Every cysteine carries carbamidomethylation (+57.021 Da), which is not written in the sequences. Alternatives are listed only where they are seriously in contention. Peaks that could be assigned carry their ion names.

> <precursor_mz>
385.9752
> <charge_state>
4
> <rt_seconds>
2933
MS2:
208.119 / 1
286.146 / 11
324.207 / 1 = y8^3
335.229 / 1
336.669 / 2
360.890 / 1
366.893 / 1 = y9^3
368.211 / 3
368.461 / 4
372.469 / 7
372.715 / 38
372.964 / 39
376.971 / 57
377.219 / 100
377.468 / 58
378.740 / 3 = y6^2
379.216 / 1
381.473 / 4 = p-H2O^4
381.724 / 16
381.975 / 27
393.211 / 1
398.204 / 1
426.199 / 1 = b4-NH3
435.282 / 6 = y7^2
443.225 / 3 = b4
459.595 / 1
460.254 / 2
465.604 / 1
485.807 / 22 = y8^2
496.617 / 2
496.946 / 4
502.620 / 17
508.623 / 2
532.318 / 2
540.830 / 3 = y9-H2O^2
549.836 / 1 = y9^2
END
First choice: QSNIQTLDRPIKK
Confidence: 90%
Theoretical neutral mass: 1539.8733 Da; Bonds covered: 4 of 12; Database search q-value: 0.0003; Source protein: BTB/POZ domain-containing protein KCTD16 (Kctd16, Q5DTY9); Measured neutral mass: 1539.872 Da; Order not shown by the fragments: Q1-I4, D8-K13

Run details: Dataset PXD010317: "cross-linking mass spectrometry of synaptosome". The sample was taken from Mus musculus. The enzyme used for digestion was trypsin. The peptide ions were fragmented by CID; the mass spectrometer was LTQ Orbitrap Elite.